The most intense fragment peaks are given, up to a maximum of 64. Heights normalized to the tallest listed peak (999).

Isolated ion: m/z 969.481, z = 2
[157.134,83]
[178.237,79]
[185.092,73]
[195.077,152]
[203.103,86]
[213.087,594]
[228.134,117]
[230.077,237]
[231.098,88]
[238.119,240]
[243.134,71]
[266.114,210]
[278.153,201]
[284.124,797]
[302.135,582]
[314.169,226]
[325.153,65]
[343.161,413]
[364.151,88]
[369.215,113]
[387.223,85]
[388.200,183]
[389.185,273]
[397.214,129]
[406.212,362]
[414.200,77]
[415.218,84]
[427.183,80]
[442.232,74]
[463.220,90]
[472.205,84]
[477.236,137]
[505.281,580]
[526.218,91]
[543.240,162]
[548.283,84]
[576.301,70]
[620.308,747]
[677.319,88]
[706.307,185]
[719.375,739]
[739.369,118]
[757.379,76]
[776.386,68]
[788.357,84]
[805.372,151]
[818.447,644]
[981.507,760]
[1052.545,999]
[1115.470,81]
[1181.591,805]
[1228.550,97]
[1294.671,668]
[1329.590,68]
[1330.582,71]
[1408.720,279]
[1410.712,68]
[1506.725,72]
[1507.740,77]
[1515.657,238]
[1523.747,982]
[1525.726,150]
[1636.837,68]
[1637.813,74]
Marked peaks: {"278.15": "y2", "406.21": "y3", "505.28": "y4", "620.31": "y5", "719.38": "y6", "818.45": "y7", "981.51": "y8", "1052.55": "y9", "1181.59": "y10", "1294.67": "y11", "1408.72": "y12", "1523.75": "y13", "1636.84": "y14", "231.10": "b2", "302.14": "b3", "415.22": "b4", "757.38": "b7", "388.20": "y3-18", "389.19": "y3-17", "1506.73": "y13-17", "213.09": "b2-18", "284.12": "b3-18", "739.37": "b7-18", "203.10": "a2", "387.22": "a4", "228.13": "int(NL)", "230.08": "int(N(deam)N)", "243.13": "int(LE)", "314.17": "int(LEA)", "343.16": "int(LN(deam)N)", "364.15": "int(EAY)", "414.20": "int(ALN(deam)N)", "442.23": "int(VDVQ)", "463.22": "int(EAYV)", "472.21": "int(N(deam)NLE)", "477.24": "int(LEAY)", "1507.74": "y13-17 isotope"}
Top hit: ETALN(deam)NLEAYVVDVQMK
Confidence: 95%
Close rivals: none close
Elemental formula: C84H136N20O30S
Calculated monoisotopic mass: 1936.9452 Da
Bonds covered: 14 of 16
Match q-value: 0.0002
Measured neutral mass: 1936.947 Da

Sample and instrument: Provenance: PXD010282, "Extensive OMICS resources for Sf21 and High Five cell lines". The study covers Spodoptera frugiperda and Trichoplusia ni. Conditions of this sample: strain: High Five; material: cells; extract: tryptic peptides, high pH reversed-phase prefractionated; method: MaxQuant Andromeda peak list, HCD FTMS. Enzyme: trypsin. Multiply charged fragments may be listed at their singly charged m/z, since the data were charge-deconvoluted.